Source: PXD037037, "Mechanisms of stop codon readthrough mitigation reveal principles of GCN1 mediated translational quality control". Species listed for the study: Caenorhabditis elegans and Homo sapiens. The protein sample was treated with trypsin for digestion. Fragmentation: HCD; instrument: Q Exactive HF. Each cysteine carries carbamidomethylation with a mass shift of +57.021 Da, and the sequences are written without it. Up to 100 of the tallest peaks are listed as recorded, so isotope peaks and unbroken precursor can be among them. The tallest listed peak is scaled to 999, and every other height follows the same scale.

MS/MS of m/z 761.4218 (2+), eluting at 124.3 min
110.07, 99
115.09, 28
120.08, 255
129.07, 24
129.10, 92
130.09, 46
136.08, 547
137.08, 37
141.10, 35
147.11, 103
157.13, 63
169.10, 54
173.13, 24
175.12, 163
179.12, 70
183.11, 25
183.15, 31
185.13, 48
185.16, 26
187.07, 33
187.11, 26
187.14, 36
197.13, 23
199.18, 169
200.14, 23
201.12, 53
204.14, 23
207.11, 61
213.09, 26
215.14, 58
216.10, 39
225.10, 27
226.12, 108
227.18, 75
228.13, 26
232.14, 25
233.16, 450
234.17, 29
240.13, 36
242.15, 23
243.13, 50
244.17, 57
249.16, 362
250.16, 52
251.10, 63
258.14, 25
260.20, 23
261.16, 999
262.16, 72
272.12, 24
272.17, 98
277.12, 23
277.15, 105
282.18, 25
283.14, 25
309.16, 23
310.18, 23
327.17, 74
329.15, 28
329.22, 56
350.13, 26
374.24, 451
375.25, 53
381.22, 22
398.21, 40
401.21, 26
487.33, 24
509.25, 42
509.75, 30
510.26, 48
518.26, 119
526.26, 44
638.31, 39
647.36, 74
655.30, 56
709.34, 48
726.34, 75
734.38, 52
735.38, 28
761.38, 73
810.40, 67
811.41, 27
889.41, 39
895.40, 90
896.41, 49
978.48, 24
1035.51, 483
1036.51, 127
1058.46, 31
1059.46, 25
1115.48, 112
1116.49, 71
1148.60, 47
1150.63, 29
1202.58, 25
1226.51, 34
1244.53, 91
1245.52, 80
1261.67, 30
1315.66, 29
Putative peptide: FILIPQTAQEAYK
Assignment confidence: confident
Elemental formula: C72H112N16O20; Mass error: +3.4 ppm; Bond coverage: 10 of 12; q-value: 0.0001; From protein: PLD phosphodiesterase domain-containing protein (CELE_E04F6.4, Q19056); Location: 498-510; Species: Caenorhabditis elegans; Neutral mass: 1520.829 Da
Fragment annotation: Imm-F 120.08, y1-18 129.10, y1-17 130.09, Imm-Y 136.08, Imm-Y M+1 137.08, y1 147.11, int. IL-28 199.18, int. PQ 226.12, int. IL 227.18, a2 233.16, a2 M+1 234.17, b2 261.16, b2 M+1 262.16, int. PQT-18 309.16, y2 310.18, int. PQT 327.17, int. AQE 329.15, b3 374.24, b3 M+1 375.25, y3 381.22, int. PQTA 398.21, b4 487.33, y9-18^2 509.25, y9-18^2 M+1 509.75, y4 510.26, y9^2 518.26, int. PQTAQ 526.26, y5 638.31, y6 709.34, y7 810.40, y7 M+1 811.41, y9 1035.51, y9 M+1 1036.51, y10 1148.60, y11 1261.67